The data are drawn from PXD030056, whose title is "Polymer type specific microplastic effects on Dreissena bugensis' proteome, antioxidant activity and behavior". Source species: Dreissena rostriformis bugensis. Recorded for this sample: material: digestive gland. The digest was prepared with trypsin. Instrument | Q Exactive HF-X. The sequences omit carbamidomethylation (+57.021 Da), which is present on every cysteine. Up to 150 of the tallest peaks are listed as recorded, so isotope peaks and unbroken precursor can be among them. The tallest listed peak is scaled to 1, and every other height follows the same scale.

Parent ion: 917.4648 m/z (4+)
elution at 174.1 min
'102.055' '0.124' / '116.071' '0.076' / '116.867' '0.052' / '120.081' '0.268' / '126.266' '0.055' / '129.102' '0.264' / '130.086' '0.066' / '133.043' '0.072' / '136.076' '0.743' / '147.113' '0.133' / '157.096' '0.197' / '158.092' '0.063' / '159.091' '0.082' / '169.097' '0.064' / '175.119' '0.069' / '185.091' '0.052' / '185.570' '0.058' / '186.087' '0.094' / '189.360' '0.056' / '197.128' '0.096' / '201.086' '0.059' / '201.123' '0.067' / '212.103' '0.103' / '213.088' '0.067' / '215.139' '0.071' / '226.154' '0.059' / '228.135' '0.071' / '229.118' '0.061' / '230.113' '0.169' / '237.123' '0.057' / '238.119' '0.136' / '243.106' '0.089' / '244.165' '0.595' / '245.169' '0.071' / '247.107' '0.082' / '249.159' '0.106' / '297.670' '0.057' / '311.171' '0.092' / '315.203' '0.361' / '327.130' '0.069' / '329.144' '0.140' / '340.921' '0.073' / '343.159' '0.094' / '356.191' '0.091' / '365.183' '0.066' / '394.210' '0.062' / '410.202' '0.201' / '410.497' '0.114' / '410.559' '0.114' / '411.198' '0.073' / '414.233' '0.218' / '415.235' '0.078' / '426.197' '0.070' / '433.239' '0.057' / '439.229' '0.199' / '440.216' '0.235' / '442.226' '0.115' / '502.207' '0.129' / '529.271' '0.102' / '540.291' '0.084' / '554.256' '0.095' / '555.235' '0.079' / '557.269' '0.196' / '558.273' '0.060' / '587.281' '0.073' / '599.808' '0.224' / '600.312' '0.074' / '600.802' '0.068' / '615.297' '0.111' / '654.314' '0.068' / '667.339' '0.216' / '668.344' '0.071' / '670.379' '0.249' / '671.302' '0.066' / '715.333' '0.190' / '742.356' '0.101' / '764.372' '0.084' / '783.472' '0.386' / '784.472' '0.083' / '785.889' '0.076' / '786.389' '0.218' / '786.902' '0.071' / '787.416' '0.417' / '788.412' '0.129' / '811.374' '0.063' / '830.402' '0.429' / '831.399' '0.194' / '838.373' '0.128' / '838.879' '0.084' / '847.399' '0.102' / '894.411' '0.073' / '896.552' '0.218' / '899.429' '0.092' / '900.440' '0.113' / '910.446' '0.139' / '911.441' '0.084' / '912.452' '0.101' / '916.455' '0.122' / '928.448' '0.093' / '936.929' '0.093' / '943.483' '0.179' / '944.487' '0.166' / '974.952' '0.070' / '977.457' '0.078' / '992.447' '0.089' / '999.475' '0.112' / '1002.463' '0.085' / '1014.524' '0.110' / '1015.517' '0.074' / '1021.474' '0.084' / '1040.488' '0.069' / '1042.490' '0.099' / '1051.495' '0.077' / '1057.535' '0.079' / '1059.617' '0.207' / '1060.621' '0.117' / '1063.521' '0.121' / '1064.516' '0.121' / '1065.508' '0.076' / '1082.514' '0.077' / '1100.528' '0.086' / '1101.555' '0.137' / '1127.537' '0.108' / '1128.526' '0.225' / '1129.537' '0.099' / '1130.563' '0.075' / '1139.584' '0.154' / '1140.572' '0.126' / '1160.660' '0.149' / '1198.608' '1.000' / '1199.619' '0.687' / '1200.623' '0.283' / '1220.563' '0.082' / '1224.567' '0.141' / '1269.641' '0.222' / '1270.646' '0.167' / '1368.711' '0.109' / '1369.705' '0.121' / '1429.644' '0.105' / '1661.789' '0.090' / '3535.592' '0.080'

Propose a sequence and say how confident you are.
GVDGIIDFINKDCVDPNVEVVVAPSAIYLDYTR
Confidence: very high
Alternatives: nothing close

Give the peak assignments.
102.06 [imm(E)] | 120.08 [imm(F)] | 129.10 [a2] | 133.04 [imm(C(cam))] | 136.08 [imm(Y)] | 157.10 [b2] | 158.09 [y1-NH3] | 175.12 [y1] | 311.17 [internal PNV] | 327.13 [internal DPN] | 329.14 [b4] | 343.16 [internal NVE] | 414.23 [a5] | 415.24 [a5 M+1] | 426.20 [internal VDPN] | 439.23 [y3] | 440.22 [internal PNVE] | 442.23 [b5] | 554.26 [y4] | 599.81 [y10^2+] | 600.31 [y10^2+ M+1] | 667.34 [y5] | 668.34 [y5 M+1] | 830.40 [y6] | 831.40 [y6 M+1] | 943.48 [y7] | 944.49 [y7 M+1] | 1014.52 [y8] | 1042.49 [b19-NH3^2+] | 1100.53 [b20^2+] | 1101.56 [y9] | 1198.61 [y10] | 1199.62 [y10 M+1] | 1200.62 [y10 M+2] | 1269.64 [y11] | 1270.65 [y11 M+1] | 1368.71 [y12] | 1369.71 [y12 M+1] | 1661.79 [b15]